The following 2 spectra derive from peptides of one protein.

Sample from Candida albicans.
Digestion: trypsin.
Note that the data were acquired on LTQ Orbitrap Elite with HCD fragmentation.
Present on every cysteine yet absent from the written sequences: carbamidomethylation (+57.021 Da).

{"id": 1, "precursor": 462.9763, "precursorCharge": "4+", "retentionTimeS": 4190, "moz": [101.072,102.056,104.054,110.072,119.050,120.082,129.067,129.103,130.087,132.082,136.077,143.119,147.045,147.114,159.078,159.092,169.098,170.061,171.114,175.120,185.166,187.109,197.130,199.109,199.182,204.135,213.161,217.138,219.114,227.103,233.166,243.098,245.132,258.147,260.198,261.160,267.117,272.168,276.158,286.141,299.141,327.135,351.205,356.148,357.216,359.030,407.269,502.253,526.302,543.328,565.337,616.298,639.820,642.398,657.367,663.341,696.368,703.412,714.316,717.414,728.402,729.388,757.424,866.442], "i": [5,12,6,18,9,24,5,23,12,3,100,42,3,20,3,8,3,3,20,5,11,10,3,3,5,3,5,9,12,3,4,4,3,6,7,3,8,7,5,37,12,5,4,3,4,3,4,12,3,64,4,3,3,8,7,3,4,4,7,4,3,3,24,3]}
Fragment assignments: 147.114 [y1] | 276.158 [y2] | 502.253 [y4] | 616.298 [y5] | 729.388 [y6] | 866.442 [y7] | 639.820 [y10 2+] | 696.368 [y11 2+] | 327.135 [b2] | 129.103 [y1-H2O] | 130.087 [y1-NH3] | 258.147 [y2-H2O] | 299.141 [a2] | 356.148 [int(PEE)] | 101.072 [immonium Q] | 102.056 [immonium E] | 104.054 [immonium M] | 110.072 [immonium H] | 120.082 [immonium F] | 136.077 [immonium Y]
Leading candidate: YYMLFQHHINPEEK
Confidence: secure, 99%

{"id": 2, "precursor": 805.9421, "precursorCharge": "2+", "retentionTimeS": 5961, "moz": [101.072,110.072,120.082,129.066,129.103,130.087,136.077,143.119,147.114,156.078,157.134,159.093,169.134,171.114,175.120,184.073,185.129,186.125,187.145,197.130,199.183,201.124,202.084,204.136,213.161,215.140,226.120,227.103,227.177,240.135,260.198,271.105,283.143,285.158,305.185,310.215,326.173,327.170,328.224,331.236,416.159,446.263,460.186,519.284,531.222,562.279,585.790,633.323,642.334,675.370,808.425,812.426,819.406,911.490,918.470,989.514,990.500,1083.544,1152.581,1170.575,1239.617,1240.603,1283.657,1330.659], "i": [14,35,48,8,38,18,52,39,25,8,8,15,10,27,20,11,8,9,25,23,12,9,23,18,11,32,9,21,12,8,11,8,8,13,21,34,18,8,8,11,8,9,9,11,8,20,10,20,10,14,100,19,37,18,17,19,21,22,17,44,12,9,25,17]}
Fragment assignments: 175.120 [y1] | 562.279 [y5] | 675.370 [y6] | 812.426 [y7] | 911.490 [y8] | 1083.544 [y10] | 1170.575 [y11] | 585.790 [y11 2+] | 1283.657 [y12] | 642.334 [y12 2+] | 215.140 [b2] | 328.224 [b3] | 633.323 [y12-H2O 2+] | 197.130 [b2-H2O] | 310.215 [b3-H2O] | 187.145 [a2] | 110.072 [immonium H]
Leading candidate: ITILSGDVHLGCIGR
Confidence: secure, 99%

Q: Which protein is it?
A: PhoD-like phosphatase domain-containing protein (CAALFM_C504950CA, A0A1D8PP33).

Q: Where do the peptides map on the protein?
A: YYMLFQHHINPEEK (331-344), ITILSGDVHLGCIGR (509-523).

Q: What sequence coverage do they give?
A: They cover 29 of 735 residues (4%).